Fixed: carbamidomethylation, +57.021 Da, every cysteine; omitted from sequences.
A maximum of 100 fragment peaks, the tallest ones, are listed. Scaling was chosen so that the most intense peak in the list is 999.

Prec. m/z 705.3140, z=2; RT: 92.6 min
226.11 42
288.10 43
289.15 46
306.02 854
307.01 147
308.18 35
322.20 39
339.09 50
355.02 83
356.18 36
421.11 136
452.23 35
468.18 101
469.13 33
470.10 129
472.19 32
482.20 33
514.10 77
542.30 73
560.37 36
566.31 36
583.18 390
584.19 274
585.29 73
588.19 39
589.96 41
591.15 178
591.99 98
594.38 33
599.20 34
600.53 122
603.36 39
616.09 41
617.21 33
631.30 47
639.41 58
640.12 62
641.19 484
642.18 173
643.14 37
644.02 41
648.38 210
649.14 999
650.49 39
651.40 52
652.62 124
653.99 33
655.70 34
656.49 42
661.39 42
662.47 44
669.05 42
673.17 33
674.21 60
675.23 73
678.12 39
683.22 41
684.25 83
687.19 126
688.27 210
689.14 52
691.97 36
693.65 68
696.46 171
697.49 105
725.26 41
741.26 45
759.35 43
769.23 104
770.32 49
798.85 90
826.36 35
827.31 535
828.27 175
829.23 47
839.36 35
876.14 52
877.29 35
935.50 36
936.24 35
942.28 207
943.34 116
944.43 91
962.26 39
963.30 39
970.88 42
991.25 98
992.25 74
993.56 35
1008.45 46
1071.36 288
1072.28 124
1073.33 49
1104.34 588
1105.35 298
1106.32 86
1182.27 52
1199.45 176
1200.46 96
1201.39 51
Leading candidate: LPQEDWGYDMR
Conf.: high, 99%
Modifications: none
Bonds covered: 9 of 10
Residues whose order the peaks leave open: M10-R11
Peak assignments:
y2-H2O 288.10
y2-NH3 289.15
y2 306.02
b3-NH3 322.20
b3 339.09
y3 421.11
b4 468.18
b4 iso1 469.13
b5 583.18
y4 584.19
y4 iso1 585.29
y9-H2O(2+) 591.15
y5 641.19
y5 iso1 642.18
y10(2+) 649.14
p-H2O(2+) 696.46
a6 741.26
b6 769.23
b6 iso1 770.32
b7 826.36
y6 827.31
y6 iso1 828.27
y7 942.28
y7 iso1 943.34
y8 1071.36
y8 iso1 1072.28
b9 1104.34
b9 iso1 1105.35
y9 1199.45
y9 iso1 1200.46

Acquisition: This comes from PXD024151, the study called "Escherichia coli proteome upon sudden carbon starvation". Organism of origin: Escherichia coli. The sample: material: cells. Peptides were produced with trypsin as the protease. Instrument and fragmentation method: LTQ Orbitrap Elite, CID. Fragments were measured at unit resolution, so match them within 0.5 m/z.